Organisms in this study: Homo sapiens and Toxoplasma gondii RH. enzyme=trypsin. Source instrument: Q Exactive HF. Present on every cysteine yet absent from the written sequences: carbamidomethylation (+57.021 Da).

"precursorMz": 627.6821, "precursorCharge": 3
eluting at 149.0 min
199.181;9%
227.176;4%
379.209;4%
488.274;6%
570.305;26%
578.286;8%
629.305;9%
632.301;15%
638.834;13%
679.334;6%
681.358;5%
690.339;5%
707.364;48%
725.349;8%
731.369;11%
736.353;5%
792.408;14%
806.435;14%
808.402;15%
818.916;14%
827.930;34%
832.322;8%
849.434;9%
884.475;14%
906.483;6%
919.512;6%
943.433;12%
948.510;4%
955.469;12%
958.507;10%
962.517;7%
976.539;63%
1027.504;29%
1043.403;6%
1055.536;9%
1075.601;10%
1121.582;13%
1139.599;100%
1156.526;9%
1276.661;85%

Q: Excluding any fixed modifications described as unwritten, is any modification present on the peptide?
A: Modifications to report: none.

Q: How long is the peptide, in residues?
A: 16 residues in total.

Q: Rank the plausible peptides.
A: LLAGLHHYGLVHTFFR (high)

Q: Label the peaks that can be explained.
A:
570.305,y4
707.364,y5
806.435,y6
919.512,y7
976.539,y8
1139.599,y9
1276.661,y10
638.834,y10++
792.408,y13++
827.930,y14++
884.475,y15++
227.176,b2
962.517,b9
1075.601,b10
690.339,y5-NH3
1121.582,y9-H2O
818.916,y14-H2O++
199.181,a2
379.209,AGLH internal

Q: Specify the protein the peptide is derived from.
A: Rhoptry protein 8 (ROP8, A0A0B5KXC2, Toxoplasma gondii), residues 409 to 424 (not unique: other genes encoding it, 1).